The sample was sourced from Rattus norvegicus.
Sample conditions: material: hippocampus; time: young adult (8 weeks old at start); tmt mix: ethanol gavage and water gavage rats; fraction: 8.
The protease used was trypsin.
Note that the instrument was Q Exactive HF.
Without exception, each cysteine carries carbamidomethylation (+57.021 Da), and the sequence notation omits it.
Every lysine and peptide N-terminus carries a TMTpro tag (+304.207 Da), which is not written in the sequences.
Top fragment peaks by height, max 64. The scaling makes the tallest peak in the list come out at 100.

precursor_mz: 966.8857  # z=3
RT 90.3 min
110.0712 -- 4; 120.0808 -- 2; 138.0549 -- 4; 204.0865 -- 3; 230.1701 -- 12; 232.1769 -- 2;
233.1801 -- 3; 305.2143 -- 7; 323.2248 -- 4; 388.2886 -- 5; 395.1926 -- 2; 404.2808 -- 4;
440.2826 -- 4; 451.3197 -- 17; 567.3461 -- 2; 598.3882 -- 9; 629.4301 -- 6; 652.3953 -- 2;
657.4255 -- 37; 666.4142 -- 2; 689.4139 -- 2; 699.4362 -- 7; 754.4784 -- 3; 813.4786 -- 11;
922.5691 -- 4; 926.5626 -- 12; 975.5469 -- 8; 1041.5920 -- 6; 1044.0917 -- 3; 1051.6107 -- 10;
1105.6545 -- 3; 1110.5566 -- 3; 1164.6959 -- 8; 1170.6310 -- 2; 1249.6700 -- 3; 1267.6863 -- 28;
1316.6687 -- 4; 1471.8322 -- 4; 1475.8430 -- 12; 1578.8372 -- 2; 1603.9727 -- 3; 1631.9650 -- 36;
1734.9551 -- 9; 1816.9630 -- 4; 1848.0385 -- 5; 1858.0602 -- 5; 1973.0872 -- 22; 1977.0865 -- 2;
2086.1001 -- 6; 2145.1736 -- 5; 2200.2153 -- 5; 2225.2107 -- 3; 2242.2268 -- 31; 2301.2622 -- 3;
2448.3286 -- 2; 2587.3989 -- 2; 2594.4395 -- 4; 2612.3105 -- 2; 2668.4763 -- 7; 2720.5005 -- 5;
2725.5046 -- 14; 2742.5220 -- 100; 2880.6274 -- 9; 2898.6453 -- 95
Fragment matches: 451.3197 = y1, 598.3882 = y2, 699.4362 = y3, 813.4786 = y4, 926.5626 = y5, 1041.5920 = y6, 1170.6310 = y7, 1267.6863 = y8, 1631.9650 = b9, 1858.0602 = b11, 1973.0872 = b12, 2200.2153 = b14, 2301.2622 = b15, 2448.3286 = b16, 1249.6700 = y8-H2O, 1603.9727 = a9, 2898.6453 = precursor, 395.1926 = int PPAE, 120.0808 = Imm-F, 305.2143 = intact tag
Peptide call: Q[Ammonia-loss]LKPPAELYPEDINTFK
Confidence: fair